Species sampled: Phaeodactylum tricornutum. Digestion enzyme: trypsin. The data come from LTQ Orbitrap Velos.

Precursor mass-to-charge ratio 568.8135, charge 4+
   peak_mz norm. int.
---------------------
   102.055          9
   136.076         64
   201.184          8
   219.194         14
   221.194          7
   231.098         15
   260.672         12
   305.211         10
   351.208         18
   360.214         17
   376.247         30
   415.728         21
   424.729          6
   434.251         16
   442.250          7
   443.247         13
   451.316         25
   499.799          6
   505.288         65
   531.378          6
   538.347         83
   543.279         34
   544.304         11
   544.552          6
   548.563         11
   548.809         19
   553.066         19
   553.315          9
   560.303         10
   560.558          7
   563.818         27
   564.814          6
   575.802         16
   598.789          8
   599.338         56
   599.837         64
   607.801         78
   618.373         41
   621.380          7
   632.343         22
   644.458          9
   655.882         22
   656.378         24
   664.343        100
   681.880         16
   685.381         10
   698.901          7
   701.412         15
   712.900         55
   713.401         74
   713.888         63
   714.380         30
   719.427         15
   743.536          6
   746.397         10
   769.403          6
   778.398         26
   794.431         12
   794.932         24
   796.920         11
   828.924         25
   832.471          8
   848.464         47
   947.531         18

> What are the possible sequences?
[iTRAQ8plex]-APGFAHLQALNYM[Oxidation]SK[iTRAQ8plex]
P(correct): 99%

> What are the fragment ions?
136.076 is Y immonium | 260.672 is y2-H2O++ | 305.211 is cleaved tag | 376.247 is b1 | 415.728 is y4-H2O++ | 424.729 is y4++ | 434.251 is b6-H2O++ | 443.247 is b6++ | 451.316 is y1 | 499.799 is b7++ | 538.347 is y2 | 563.818 is b8++ | 564.814 is y7-H2O++ | 599.338 is b9++ | 599.837 is b9++ M+1 | 655.882 is b10++ | 656.378 is b10++ M+1 | 685.381 is y3 | 712.900 is b11++ | 713.401 is b11++ M+1 | 794.431 is b12++ | 848.464 is y4

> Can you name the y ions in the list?
y1, y2, y3 and y4.

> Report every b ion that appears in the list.
b1, b6, b7, b8, b9, b10, b11 and b12.

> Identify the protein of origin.
NADH dehydrogenase subunit 7 (nad7, F1DGM8), residues 361 to 375.

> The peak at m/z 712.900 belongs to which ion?
The identity of the m/z 712.900 peak is b11++: the first 11 residues (APGFAHLQALN), charge 2+.